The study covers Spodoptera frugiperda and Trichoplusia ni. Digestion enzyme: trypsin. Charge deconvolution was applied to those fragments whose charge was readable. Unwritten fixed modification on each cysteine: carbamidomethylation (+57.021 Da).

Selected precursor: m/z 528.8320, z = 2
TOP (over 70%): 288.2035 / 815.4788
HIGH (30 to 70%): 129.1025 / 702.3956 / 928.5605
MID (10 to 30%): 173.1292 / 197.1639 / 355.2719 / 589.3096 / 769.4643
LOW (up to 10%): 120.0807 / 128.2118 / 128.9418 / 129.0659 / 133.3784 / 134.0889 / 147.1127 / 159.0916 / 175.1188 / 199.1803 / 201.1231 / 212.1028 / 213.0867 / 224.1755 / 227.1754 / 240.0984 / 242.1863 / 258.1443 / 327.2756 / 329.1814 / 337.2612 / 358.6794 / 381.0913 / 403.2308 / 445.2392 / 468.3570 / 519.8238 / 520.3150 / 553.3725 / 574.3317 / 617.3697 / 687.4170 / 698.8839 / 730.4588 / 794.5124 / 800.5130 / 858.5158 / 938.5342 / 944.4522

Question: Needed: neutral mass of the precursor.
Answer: The expression (m/z − 1.00728) × 2 evaluates to 1055.649 Da.

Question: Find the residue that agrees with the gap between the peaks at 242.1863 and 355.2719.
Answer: gap=113.0856; residue=leucine or isoleucine (L/I); residue mass=113.0841

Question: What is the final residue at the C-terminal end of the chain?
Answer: Arginine (R).

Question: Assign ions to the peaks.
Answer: 175.1188 is y1 +R | 288.2035 is y2 +I | 403.2308 is y3 +D | 589.3096 is y4 +W | 702.3956 is y5 +I | 815.4788 is y6 +I | 928.5605 is y7 +L | 242.1863 is b2 +KL | 355.2719 is b3 +I | 468.3570 is b4 +I | 769.4643 is b6 +WD | 224.1755 is b2-H2O | 337.2612 is b3-H2O | 327.2756 is a3 | 519.8238 is prec-H2O^2 | 520.3150 is prec-NH3^2 | 199.1803 is int(LI-CO) | 227.1754 is int(LI) | 159.0916 is immonium W

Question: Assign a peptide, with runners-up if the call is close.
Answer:
#1 KLIIWDIR [confident, 99%]

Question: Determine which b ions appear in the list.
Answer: b2, b3, b4 and b6.

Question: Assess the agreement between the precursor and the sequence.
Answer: The calculated m/z equals 528.8319; accordingly, the error equals +0.3 ppm.

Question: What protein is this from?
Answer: Eukaryotic translation initiation factor 3 subunit B (LOC118264488, A0A2H1VIP1, Spodoptera frugiperda), residues 279 to 286; number of other genes with the same peptide: 1.